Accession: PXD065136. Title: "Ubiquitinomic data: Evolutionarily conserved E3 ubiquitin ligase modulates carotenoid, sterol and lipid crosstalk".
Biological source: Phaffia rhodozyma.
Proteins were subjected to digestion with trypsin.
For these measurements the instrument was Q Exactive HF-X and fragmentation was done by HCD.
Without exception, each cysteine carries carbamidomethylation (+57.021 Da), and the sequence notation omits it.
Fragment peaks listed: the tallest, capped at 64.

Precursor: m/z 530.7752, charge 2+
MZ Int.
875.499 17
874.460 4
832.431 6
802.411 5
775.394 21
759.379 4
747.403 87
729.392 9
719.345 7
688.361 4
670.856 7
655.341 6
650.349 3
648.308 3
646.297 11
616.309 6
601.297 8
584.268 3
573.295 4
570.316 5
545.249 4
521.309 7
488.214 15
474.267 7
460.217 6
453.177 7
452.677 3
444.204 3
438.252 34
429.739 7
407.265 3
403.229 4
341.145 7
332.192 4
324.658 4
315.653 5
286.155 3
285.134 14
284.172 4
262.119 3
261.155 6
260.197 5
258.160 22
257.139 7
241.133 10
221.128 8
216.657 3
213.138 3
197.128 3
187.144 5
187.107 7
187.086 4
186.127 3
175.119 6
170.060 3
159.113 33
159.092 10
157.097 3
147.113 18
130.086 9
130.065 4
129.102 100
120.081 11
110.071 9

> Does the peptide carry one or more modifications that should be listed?
No, there is none to report.

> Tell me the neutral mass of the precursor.
1059.536 Da, which is the difference m/z − 1.00728 multiplied by 2.

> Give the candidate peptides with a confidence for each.
WVSDVAAAGGK - 99%

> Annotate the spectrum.
147.11 y1 +K
261.16 y3 +GG
332.19 y4 +A
403.23 y5 +A
474.27 y6 +A
688.36 y8 +DV
775.39 y9 +S
874.46 y10 +V
286.16 b2 +WV
488.21 b4 +SD
129.10 y1-H2O
130.09 y1-NH3
187.11 y2-NH3
258.16 a2
460.22 a4
159.09 immonium W
Probably co-isolated: SVKPENFIK/2 at m/z 531.30, with y2 260.20, y3 407.27, y4 521.31, y5 650.35, b6 655.34, y6 747.40, b7 802.41, y7 875.50